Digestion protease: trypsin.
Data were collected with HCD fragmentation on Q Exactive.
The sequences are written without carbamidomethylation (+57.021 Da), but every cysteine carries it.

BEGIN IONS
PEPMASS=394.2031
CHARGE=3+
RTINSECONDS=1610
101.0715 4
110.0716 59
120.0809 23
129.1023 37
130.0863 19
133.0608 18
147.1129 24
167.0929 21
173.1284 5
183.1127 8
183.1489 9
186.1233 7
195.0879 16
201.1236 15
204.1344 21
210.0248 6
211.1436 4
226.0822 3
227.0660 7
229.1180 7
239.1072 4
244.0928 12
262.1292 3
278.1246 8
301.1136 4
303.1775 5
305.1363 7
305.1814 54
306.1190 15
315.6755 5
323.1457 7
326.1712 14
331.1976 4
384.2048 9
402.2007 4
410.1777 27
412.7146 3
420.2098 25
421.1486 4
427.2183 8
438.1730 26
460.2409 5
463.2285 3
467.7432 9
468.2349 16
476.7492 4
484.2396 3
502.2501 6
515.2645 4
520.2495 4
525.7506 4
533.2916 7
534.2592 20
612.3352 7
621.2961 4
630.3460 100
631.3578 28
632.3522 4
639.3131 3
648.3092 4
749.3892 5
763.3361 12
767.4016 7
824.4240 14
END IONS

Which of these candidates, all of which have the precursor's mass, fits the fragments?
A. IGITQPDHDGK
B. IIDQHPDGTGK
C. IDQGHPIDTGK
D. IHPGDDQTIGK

IDQGHPIDTGK, listed as C. In terms of matched b and y ions, the counts are 3 for A, 5 for B, 15 for C and 5 for D.

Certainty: 99%
Fragment ions:
* 101.07 = imm. Q
* 110.07 = imm. H
* 129.10 = y1-H2O
* 130.09 = y1-NH3
* 147.11 = y1
* 167.09 = internal-GH-CO
* 183.15 = internal-PI-CO
* 186.12 = y2-H2O
* 195.09 = internal-GH
* 201.12 = a2
* 204.13 = y2
* 211.14 = internal-PI
* 229.12 = b2
* 244.09 = internal-DQ
* 301.11 = internal-DQG
* 305.18 = y3
* 315.68 = y6^2
* 323.15 = internal-QGH
* 326.17 = internal-PID
* 384.20 = y7^2
* 402.20 = y4-H2O
* 412.71 = y8^2
* 420.21 = y4
* 427.22 = internal-PIDT
* 438.17 = internal-DQGH
* 463.23 = internal-HPID
* 467.74 = y9-H2O^2
* 468.23 = y9-NH3^2
* 476.75 = y9^2
* 484.24 = internal-PIDTG
* 525.75 = y10-NH3^2
* 533.29 = y5
* 534.26 = y10^2
* 612.34 = y6-H2O
* 630.35 = y6
* 648.31 = b6
* 749.39 = y7-H2O
* 767.40 = y7
* 824.42 = y8